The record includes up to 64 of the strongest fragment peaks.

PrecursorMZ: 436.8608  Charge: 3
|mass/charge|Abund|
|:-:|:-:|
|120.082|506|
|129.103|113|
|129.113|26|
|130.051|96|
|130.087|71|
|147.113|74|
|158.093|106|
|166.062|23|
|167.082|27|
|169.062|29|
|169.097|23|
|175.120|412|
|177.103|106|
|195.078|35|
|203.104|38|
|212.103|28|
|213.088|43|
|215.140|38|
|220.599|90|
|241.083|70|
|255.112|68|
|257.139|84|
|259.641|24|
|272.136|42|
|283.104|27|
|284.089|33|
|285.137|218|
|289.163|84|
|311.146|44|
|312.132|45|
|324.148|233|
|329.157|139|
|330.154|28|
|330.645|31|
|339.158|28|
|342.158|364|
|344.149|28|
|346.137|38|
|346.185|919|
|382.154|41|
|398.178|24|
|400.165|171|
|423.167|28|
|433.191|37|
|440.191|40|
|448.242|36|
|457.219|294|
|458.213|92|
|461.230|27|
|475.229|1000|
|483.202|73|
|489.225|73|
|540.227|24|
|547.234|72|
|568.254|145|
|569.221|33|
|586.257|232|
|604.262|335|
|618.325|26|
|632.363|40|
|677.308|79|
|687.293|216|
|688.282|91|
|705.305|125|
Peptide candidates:
- GFHFDTEEGNR | 99%
Modifications: none
Calculated mass: 1307.5531 Da
Precursor error: +5.7 ppm
Explained intensity: 71%
Cleavages seen: 7 of 10
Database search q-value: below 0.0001
Marked peaks: 120.082 [immonium F]; 129.113 [immonium R]; 158.093 [y1-NH3]; 175.120 [y1]; 177.103 [a2]; 257.139 [int. FH-CO]; 272.136 [y2-NH3]; 285.137 [int. FH]; 289.163 [y2]; 324.148 [b3-H2O]; 329.157 [y3-NH3]; 342.158 [b3]; 344.149 [b6-H2O 2+]; 346.185 [y3]; 400.165 [int. HFD]; 457.219 [y4-H2O]; 461.230 [a4]; 475.229 [y4]; 489.225 [b4]; 547.234 [int. FHFD]; 586.257 [y5-H2O]; 677.308 [a6]; 687.293 [b6-H2O]; 705.305 [b6]

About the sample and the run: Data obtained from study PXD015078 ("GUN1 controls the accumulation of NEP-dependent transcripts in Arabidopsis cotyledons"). Sample origin: Arabidopsis thaliana. Conditions of this sample: strain: Col-0; genotype: wild type; material: seedlings (cotyledons); treatment: lincomycin; time: 6 days after sowing; extract: soluble protein fraction. Digested with trypsin. Spectra were acquired on Q Exactive.